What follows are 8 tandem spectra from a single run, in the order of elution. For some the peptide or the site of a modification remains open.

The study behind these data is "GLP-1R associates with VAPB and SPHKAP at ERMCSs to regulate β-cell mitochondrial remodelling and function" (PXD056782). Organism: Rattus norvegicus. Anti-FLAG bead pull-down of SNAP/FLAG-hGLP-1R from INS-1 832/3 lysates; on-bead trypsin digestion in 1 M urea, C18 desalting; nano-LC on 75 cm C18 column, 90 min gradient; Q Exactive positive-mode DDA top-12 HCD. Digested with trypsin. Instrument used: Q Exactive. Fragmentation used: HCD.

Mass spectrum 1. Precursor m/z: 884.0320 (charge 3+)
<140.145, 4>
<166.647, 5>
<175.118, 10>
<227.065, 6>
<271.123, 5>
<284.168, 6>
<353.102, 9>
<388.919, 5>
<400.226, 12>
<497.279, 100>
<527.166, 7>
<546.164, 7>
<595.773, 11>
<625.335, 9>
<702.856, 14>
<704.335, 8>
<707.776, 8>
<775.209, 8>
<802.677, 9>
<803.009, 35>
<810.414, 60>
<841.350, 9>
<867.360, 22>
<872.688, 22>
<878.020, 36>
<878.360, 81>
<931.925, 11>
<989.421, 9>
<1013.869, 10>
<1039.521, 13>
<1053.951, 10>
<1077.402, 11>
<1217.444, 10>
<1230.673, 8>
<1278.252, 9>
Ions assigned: 497.28 = y4; 878.36 = parent-NH3+++; 810.41 = y7; 878.02 = parent-H2O+++; 867.36 = y15++; 1039.52 = y9; 400.23 = y3; 1077.40 = b19++; 595.77 = y10++; 175.12 = y1; 625.34 = y5; 527.17 = b5-H2O; 227.07 = b2-H2O
Best hit: EDGNEEDKENQGDETQGQQPPQR plus a sodium ion in place of a proton (+21.982 Da), site not determined
ID confidence: 0.40
Observed mass: 2649.074 Da

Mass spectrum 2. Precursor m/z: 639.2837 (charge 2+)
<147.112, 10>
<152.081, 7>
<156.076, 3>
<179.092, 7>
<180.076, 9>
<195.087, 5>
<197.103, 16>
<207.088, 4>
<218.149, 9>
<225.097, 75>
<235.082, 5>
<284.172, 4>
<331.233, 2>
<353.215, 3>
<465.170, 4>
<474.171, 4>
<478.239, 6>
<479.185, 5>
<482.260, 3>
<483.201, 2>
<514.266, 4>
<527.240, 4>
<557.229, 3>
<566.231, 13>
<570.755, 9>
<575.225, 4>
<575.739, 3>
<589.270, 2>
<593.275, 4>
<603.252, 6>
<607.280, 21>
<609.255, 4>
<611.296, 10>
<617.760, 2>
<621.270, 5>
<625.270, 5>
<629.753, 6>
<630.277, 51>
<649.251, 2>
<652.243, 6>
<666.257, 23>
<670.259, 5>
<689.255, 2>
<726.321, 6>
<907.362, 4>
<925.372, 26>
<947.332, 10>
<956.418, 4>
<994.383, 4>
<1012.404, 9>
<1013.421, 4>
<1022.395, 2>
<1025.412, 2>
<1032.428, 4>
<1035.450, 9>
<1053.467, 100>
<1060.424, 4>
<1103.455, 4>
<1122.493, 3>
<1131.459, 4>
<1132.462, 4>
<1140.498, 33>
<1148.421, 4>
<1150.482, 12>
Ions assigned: 1053.47 = y9; 225.10 = b2; 630.28 = parent-H2O++; 1140.50 = y10; 197.10 = a2; 566.23 = b10++; 947.33 = b8; 147.11 = y1; 611.30 = y5; 570.76 = y10++; 1035.45 = y9-H2O; 218.15 = y2; 726.32 = y6; 956.42 = y8; 465.17 = b8-H2O++; 527.24 = y9++; 1103.46 = a10; 1032.43 = a9; 207.09 = b2-H2O; 1132.46 = b10 isotope; 1060.42 = b9; 474.17 = b8++; 1131.46 = b10; 482.26 = y4; 557.23 = b10-H2O++; 1122.49 = y10-H2O; 649.25 = b6-H2O; 331.23 = y3
Best hit: HSPTEDEEIAK and a sodium ion in place of a proton (+21.982 Da), position not fixed by the fragments
ID confidence: 0.90
From protein: Microtubule-associated protein 1B (Map1b, P15205) | Observed mass: 1276.553 Da

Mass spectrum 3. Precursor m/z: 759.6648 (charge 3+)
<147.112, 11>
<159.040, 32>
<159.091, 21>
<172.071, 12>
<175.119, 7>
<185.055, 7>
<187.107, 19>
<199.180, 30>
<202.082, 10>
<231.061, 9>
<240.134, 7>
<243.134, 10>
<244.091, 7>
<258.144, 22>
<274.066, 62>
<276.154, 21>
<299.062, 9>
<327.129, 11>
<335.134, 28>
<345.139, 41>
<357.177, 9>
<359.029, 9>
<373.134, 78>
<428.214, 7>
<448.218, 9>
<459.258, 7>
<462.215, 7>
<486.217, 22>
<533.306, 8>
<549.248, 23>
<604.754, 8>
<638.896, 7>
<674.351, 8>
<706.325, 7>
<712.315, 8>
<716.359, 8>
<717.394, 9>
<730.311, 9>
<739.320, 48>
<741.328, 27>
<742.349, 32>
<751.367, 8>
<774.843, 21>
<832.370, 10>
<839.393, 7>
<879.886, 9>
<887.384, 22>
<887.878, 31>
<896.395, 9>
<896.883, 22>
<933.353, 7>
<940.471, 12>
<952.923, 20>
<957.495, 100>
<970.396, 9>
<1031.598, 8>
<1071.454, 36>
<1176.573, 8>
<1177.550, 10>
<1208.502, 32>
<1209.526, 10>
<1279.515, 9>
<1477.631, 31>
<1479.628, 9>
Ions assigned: 373.13 = b3; 274.07 = b2; 739.32 = y13++; 345.14 = a3; 1071.45 = y9; 1208.50 = y10; 159.04 = b1; 1477.63 = y13; 887.88 = y16-NH3++; 549.25 = y5; 486.22 = b4; 887.38 = y16-H2O++; 258.14 = y2-H2O; 276.15 = y2; 774.84 = y14++; 952.92 = y17++; 147.11 = y1; 243.13 = int. IE; 357.18 = int. IEN; 970.40 = y8; 730.31 = y13-H2O++; 896.40 = y16++; 712.32 = y6; 604.75 = y10++; 244.09 = int. EN; 462.22 = y4; 428.21 = int. IENA
Best hit: [+43.0058]-DDVIENAPTAHTEEYSGEEK
ID confidence: 0.90
Chemical formula: C94H141N25O41 | Theoretical neutral mass: 2275.9717 Da | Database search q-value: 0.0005 | Observed mass: 2275.973 Da

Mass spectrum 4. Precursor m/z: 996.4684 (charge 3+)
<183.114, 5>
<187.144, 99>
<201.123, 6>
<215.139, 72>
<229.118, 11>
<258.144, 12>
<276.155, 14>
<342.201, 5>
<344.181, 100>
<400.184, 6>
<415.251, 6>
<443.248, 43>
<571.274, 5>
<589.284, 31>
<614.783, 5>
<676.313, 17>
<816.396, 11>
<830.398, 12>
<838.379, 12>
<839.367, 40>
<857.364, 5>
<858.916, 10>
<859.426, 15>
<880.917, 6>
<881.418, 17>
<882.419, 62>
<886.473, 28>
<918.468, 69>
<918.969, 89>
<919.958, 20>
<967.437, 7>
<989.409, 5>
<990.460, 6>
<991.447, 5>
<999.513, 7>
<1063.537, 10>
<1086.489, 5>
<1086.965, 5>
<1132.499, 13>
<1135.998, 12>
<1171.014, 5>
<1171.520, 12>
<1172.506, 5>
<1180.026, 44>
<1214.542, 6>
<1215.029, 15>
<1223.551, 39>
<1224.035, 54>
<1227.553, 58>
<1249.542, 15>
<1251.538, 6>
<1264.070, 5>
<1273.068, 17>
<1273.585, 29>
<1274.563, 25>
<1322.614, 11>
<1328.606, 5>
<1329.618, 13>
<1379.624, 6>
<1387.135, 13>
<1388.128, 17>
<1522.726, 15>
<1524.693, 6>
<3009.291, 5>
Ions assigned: none
Best hit: not identified
Observed mass: 2986.383 Da

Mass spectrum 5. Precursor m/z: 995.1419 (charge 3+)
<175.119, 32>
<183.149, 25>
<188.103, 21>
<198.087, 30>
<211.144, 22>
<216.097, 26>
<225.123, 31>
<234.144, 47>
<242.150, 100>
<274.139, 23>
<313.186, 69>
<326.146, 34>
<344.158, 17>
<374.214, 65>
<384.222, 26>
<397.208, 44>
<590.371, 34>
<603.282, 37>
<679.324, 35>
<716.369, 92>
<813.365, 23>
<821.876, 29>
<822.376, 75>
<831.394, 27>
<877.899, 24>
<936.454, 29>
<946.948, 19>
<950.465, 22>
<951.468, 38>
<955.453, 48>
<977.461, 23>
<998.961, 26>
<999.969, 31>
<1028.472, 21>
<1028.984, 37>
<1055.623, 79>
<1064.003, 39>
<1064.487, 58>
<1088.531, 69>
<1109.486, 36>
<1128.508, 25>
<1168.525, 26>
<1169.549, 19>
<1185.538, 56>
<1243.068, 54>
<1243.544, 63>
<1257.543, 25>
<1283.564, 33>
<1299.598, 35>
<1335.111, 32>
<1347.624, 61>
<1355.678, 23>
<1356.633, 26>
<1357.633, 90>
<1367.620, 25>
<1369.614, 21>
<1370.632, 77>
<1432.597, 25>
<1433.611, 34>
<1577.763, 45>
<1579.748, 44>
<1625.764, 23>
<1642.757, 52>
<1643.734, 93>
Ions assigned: 1357.63 = y12 isotope; 955.45 = y18++; 998.96 = y19++; 1356.63 = y12; 1257.54 = y11; 946.95 = y18-NH3++
Best hit: ASAEGEATAVVSPGVTQAVVEEHCASPEEK at M+1
ID confidence: 0.60
Observed mass: 2982.404 Da (M+1 peak)

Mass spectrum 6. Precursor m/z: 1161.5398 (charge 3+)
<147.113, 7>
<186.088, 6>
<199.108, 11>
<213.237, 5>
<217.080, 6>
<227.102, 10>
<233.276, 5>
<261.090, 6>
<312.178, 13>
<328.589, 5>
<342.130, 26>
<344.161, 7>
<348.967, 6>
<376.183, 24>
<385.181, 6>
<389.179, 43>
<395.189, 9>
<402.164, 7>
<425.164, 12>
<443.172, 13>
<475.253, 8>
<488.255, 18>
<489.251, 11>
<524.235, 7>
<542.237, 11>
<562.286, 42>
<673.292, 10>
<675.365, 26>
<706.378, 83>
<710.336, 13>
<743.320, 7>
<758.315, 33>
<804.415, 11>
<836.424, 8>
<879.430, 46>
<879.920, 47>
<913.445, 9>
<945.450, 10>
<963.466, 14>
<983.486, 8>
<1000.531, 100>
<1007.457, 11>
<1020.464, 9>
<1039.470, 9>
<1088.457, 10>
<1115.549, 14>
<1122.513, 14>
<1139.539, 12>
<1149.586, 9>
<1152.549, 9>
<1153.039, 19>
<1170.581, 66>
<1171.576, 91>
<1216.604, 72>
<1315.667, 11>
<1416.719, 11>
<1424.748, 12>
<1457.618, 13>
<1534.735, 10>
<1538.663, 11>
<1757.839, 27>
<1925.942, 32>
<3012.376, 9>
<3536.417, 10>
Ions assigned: 1000.53 = y9; 1216.60 = y11; 879.43 = y16++; 562.29 = y5; 1925.94 = y18; 1757.84 = y16; 342.13 = int. PED; 675.37 = y6; 376.18 = y3; 963.47 = y18++; 1115.55 = y10; 1457.62 = b14; 804.42 = y7; 1416.72 = y13; 1538.66 = b15-H2O; 1315.67 = y12; 395.19 = int. PAPE; 475.25 = y4; 983.49 = y9-NH3; 147.11 = y1; 402.16 = int. GQSE
Best hit: YSTPTYTGGQSEGQVPAPEDTVTDPVELSVNDK at M+1
ID confidence: 0.90
Chemical formula: C149H229N37O59 | Theoretical neutral mass: 3480.6056 Da | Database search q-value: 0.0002 | From protein: tRNA (guanine(27)-N(2))-dimethyltransferase (Trmt1l, Q496Z9) | Observed mass: 3481.598 Da (M+1 peak)

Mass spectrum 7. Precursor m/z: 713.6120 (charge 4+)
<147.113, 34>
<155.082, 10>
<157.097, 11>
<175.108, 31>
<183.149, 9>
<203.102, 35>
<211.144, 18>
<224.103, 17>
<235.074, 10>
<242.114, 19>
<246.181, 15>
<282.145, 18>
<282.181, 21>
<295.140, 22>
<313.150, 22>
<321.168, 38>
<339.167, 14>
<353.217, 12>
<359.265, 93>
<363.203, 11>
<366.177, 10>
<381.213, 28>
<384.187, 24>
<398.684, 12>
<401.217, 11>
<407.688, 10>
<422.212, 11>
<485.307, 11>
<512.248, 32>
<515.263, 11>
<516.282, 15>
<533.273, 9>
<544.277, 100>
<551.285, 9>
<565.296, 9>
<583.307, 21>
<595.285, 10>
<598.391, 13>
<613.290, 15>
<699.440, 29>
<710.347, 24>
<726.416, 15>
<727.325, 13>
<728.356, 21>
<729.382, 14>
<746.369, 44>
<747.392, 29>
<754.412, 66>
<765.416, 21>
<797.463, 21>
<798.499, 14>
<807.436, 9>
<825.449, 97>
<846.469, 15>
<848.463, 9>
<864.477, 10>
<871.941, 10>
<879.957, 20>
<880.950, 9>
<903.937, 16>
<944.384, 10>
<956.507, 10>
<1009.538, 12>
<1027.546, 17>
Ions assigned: 544.28 = int. PPSVY; 359.27 = y3; 746.37 = b7; 203.10 = b2; 147.11 = y1; 512.25 = int. PGSAAQ; 175.11 = a2; 381.21 = int. PPSV; 384.19 = int. PGSAA; 313.15 = int. APGS; 583.31 = b6; 728.36 = b7-H2O; 765.42 = y7; 282.18 = int. PLA; 242.11 = int. PGS; 282.15 = b3-H2O; 224.10 = int. PGS-H2O; 1027.55 = b10; 903.94 = y18-H2O++; 246.18 = y2; 846.47 = y8-H2O; 1009.54 = b10-H2O; 956.51 = b9; 864.48 = y8; 565.30 = b6-H2O; 551.29 = y5
Best hit: TTPPSVYPLAPGSAAQTNSM[+15.9949]VTLGC[+31.9898]LVK
ID confidence: 0.25
Also possible: TTPPSVYPLAP[+15.9949]GSAAQTNSMVTLGC[+31.9898]LVK (0.15)
Observed mass: 2850.419 Da

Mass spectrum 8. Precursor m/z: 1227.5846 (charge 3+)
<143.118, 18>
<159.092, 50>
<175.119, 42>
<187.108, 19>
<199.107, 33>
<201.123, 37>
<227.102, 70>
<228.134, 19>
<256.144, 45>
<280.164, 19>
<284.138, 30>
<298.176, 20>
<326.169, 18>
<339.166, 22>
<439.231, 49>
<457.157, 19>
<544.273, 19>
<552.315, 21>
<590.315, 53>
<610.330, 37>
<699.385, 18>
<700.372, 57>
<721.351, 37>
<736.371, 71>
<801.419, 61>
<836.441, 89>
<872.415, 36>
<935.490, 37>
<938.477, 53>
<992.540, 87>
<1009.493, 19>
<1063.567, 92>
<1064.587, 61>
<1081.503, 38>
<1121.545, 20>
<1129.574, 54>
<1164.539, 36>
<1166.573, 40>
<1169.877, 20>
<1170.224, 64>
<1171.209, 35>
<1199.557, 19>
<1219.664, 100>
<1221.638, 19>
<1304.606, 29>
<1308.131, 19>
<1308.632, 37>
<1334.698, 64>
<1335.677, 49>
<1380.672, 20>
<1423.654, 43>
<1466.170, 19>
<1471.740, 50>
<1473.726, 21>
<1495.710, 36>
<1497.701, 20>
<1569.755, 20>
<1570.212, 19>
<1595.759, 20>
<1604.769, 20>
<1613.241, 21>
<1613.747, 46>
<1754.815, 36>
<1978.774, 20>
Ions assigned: 1219.66 = y11; 1063.57 = y9; 836.44 = y6; 992.54 = y8; 736.37 = y13++; 1334.70 = y12; 159.09 = imm. W; 1471.74 = y13; 439.23 = y3; 1613.75 = y29++; 175.12 = y1; 610.33 = y11++; 1164.54 = b21-H2O++; 552.32 = y4; 1604.77 = y29-H2O++; 228.13 = int. GVA; 1570.21 = y28++; 699.39 = y5; 143.12 = a2
Best hit: GLPWSCSIEDVQNFLSDCTIHDGVAGVHFIYTR at M+1
ID confidence: 0.90
Chemical formula: C164H243N43O50S2 | Theoretical neutral mass: 3678.7235 Da | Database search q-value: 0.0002 | From protein: Heterogeneous nuclear ribonucleoprotein F (Hnrnpf, Q794E4) | Observed mass: 3679.732 Da (M+1 peak)